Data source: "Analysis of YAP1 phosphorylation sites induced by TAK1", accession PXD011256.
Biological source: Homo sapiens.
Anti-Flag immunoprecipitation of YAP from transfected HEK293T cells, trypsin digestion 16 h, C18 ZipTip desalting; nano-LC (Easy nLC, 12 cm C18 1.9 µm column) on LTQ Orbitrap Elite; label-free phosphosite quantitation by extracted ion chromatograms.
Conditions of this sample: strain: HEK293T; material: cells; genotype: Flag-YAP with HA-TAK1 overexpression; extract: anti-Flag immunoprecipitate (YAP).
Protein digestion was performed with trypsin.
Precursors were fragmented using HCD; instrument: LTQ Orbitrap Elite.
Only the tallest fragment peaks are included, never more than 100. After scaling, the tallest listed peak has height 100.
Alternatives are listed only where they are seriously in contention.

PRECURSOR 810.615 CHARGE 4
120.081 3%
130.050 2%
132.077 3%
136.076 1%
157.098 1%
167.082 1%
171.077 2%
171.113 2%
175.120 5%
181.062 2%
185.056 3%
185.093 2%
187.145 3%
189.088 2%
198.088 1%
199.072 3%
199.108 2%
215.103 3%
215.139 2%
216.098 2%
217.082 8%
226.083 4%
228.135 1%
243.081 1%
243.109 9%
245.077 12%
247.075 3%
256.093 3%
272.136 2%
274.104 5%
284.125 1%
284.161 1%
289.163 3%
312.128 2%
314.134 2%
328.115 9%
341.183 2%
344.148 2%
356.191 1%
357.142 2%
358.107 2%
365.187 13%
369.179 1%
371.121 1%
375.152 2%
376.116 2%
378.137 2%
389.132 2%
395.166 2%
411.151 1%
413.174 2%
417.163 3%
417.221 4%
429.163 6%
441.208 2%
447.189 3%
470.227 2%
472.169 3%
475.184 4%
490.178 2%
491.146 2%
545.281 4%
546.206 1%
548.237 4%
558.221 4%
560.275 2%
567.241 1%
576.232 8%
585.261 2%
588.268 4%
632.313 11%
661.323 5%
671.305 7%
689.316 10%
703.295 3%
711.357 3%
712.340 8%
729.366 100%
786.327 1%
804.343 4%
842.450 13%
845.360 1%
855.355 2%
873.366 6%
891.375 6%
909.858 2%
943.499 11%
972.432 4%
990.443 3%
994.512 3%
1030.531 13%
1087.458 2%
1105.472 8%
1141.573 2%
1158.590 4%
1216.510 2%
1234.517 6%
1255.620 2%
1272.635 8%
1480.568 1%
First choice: TPDDFLN(deam)SVDEMDTGDTINQSTLPSQQNR [confident, 99%]
Theoretical neutral mass: 3238.4208 Da; Explained intensity: 87%; Backbone bonds with an ion: 21 of 28; Protein: Transcriptional coactivator YAP1 (YAP1, P46937); Position in protein: 412-440; Measured neutral mass: 3238.431 Da; Order not shown by the fragments: T1-P2, M12-I18
Peaks accounted for: 120.081 is immonium F; 157.098 is int PS-CO; 167.082 is int PS-H2O; 171.077 is int ST-H2O; 171.113 is a2; 175.120 is y1; 185.093 is int PS; 187.145 is int TI-CO; 189.088 is int ST; 198.088 is int QS-H2O; 199.072 is int DT-H2O; 199.108 is b2; 215.103 is int VD; 215.139 is int TI; 216.098 is int QS; 217.082 is int DT; 228.135 is int IN; 243.109 is int NQ; 245.077 is int DE; 247.075 is int MD; 256.093 is int DTG-H2O; 272.136 is y2-NH3; 274.104 is int DTG; 289.163 is y2; 314.134 is b3; 328.115 is int PDD; 344.148 is int VDE; 356.191 is int INQ; 358.107 is int DEM-H2O; 365.187 is y6 2+; 375.152 is int TGDT; 376.116 is int DEM; 389.132 is int DTGD; 411.151 is b4-H2O; 417.163 is int N(deam)SVD; 417.221 is y3; 429.163 is b4; 441.208 is int PSQQ; 475.184 is int PDDF; 491.146 is int DEMD; 545.281 is y4; 548.237 is a5; 558.221 is b5-H2O; 576.232 is b5; 588.268 is int PDDFL; 632.313 is y5; 661.323 is a6; 671.305 is b6-H2O; 689.316 is b6; 703.295 is int PDDFLN(deam); 711.357 is y6-H2O; 712.340 is y6-NH3; 729.366 is y6; 786.327 is b7-H2O; 804.343 is b7; 842.450 is y7; 873.366 is b8-H2O; 891.375 is b8; 943.499 is y8; 972.432 is b9-H2O; 990.443 is b9; 1030.531 is y9; 1087.458 is b10-H2O; 1105.472 is b10; 1141.573 is y10-NH3; 1158.590 is y10; 1216.510 is b11-H2O; 1234.517 is b11; 1272.635 is y11